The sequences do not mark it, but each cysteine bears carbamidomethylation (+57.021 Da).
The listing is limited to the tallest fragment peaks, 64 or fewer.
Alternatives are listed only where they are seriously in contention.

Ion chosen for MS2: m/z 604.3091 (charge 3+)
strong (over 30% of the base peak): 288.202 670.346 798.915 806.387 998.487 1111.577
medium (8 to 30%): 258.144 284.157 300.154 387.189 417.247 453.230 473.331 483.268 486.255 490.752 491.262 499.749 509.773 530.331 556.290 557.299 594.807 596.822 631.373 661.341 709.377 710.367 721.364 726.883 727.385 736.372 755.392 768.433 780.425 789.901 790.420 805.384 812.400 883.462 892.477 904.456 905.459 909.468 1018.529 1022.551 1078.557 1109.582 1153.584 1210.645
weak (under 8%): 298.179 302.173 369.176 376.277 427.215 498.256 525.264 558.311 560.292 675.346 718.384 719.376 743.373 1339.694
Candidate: DVSGLEVLDDHTLEIR, probability 99%
Calculated mass: 1809.9109 Da
Mass error: -3.0 ppm
Explained intensity: 54%
Protein match: ABC transporter substrate-binding protein (BHS09_32430, A0AAE6G641)
Measured neutral mass: 1809.905 Da
Assignments:
- 258.144: SGL internal
- 288.202: y2
- 300.154: GLE internal
- 387.189: SGLE internal
- 417.247: y3
- 490.752: y8-18^2
- 499.749: y8^2
- 530.331: y4
- 556.290: y9^2
- 596.822: y10-18^2
- 631.373: y5
- 661.341: y11-18^2
- 670.346: y11^2
- 718.384: y12-17^2
- 726.883: y12^2
- 727.385: y12^2 isotope
- 755.392: y13^2
- 768.433: y6
- 789.901: y14-18^2
- 798.915: y14^2
- 883.462: y7
- 998.487: y8
- 1111.577: y9
- 1210.645: y10
- 1339.694: y11

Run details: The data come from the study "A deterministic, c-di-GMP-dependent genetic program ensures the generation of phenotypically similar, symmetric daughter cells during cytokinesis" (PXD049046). Taxonomy: Myxococcus xanthus. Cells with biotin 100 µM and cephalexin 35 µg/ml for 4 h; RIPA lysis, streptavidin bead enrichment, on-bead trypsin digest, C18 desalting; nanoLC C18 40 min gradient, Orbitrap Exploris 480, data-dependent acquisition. Sample details: material: cells; treatment: biotin 100 µM and cephalexin 35 µg/ml; time: 4 h; medium: 1% CTT liquid medium; extract: streptavidin enrichment of biotinylated proteins, on-bead tryptic digest. The digestion used trypsin. Instrument: Orbitrap Exploris 480; fragmentation: HCD.